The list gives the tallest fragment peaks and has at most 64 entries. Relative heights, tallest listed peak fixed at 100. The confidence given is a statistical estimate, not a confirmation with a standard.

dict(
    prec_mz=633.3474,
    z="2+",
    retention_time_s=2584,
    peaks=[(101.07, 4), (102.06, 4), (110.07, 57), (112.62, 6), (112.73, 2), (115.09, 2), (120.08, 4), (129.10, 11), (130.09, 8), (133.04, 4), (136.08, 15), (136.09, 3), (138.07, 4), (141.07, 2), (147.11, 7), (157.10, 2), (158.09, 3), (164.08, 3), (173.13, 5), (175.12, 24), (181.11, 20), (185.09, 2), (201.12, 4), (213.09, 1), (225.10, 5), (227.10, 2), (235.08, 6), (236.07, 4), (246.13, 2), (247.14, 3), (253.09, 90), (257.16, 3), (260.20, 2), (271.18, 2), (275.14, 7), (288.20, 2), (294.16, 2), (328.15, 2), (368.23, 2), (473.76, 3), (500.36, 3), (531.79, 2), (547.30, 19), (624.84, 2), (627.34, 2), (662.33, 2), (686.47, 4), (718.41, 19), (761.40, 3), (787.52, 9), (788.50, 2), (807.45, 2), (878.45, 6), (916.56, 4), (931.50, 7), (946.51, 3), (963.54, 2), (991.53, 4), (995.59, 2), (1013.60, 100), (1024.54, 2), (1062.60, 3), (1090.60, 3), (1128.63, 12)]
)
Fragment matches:
y1: 175.12
y2: 288.20
y4: 500.36
y8: 916.56
y9: 1013.60
y10: 1128.63
b2: 253.09
y1-17: 158.09
y2-17: 271.18
y9-18: 995.59
b2-18: 235.08
a2: 225.10
int DP-28: 185.09
int DP: 213.09
int PE: 227.10
int PET: 328.15
int PETSVL: 627.34
Imm-E: 102.06
Imm-H: 110.07
Ranked matches:
- HDPETSVLVLR, confident
Molecular formula: C55H92N16O18
Calculated monoisotopic mass: 1264.6776 Da
Precursor error: +2.1 ppm
Intensity explained: 59%
Bond coverage: 6 of 10
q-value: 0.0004
Protein's organism: Homo sapiens
Observed mass: 1264.680 Da
Order not shown by the fragments: E4-V7, L8-V9

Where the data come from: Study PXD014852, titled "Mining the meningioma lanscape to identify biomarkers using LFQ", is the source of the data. The sample was taken from Homo sapiens. The proteins were cleaved with trypsin. Acquisition details: instrument Q Exactive, fragmentation HCD.